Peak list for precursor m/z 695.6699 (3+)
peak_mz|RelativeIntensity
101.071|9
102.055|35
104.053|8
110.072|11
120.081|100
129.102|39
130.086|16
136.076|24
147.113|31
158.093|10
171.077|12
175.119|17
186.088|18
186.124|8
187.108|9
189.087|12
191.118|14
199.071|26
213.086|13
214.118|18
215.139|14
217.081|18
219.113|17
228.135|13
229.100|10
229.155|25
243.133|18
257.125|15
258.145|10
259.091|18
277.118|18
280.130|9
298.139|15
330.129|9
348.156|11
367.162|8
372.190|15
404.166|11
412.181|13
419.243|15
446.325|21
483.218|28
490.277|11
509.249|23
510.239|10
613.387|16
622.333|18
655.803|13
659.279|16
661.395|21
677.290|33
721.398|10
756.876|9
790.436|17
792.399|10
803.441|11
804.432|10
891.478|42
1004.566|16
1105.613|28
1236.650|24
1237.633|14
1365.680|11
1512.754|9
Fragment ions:
y1: 147.11
y6: 661.40
y7: 790.44
y8: 891.48
y9: 1004.57
y10: 1105.61
y11: 1236.65
y12: 1365.68
y13: 1512.75
y13++: 756.88
y14++: 792.40
b2: 217.08
y1-H2O: 129.10
y1-NH3: 130.09
y2-H2O: 258.15
b2-H2O: 199.07
b3-H2O: 298.14
b4-H2O: 412.18
b5-H2O: 483.22
a1: 102.06
a2: 189.09
internal NA-CO: 158.09
internal NA: 186.09
internal VN-CO: 186.12
internal SV: 187.11
internal AF-CO: 191.12
internal VN: 214.12
internal TL: 215.14
internal AF: 219.11
internal LE: 243.13
internal NAA: 257.13
internal FE: 277.12
internal AFE: 348.16
internal SVNA: 372.19
imm M: 104.05
imm F: 120.08
Peptide: ESVNAAFEMTLTEGSKLEK picked at isotope +1 (leaning); alternatively ESVN[Deamidated]AAFEMTLTEGSKLEK (doubtful)
A deamidated peptide is hard to tell from a heavier isotope of the unmodified one.

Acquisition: The specimen is from Homo sapiens. Recorded for this sample: material: liver tissue; method: LC-MS/MS, Q Exactive HF. The sample was digested using trypsin. The spectra were recorded with HCD fragmentation.